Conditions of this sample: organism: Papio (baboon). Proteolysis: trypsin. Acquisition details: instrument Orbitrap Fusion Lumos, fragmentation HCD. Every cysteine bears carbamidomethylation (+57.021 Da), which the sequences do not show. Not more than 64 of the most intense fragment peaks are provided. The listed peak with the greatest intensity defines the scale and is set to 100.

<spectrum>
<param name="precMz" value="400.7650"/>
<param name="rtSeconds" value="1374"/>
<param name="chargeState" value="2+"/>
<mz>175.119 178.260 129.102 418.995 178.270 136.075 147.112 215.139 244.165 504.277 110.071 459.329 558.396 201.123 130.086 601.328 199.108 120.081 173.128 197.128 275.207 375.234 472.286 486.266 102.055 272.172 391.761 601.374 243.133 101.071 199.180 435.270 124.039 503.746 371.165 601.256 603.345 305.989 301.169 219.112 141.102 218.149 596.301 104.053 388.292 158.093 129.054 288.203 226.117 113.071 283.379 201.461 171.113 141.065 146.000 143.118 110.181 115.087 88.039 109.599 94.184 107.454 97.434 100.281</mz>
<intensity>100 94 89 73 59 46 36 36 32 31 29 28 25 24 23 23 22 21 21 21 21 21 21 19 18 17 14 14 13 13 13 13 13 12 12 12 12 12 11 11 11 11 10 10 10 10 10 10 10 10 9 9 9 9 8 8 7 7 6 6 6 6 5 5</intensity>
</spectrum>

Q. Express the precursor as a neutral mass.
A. 799.515 Da, calculated as (m/z − 1.00728) × 2.

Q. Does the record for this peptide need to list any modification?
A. None.

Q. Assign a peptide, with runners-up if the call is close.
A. ELVAIKK - 0.95

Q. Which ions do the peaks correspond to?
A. 102.06 = a1; 129.10 = y1-H2O; 130.09 = y1-NH3; 147.11 = y1; 215.14 = a2; 243.13 = b2; 275.21 = y2; 388.29 = y3; 391.76 = precursor-H2O²⁺; 459.33 = y4; 558.40 = y5

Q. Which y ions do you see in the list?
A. y1, y2, y3, y4 and y5.

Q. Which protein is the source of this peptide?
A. [tau protein] kinase (GSK3A, A0A096N746, Papio anubis), residues 143 to 149 (other genes whose proteins hold it: 5).

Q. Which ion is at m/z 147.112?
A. The annotation at m/z 147.112 is y1, which stands for the last residue (K), charge 1+.

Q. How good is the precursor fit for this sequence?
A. Expected m/z 400.7656; deviation -1.6 ppm.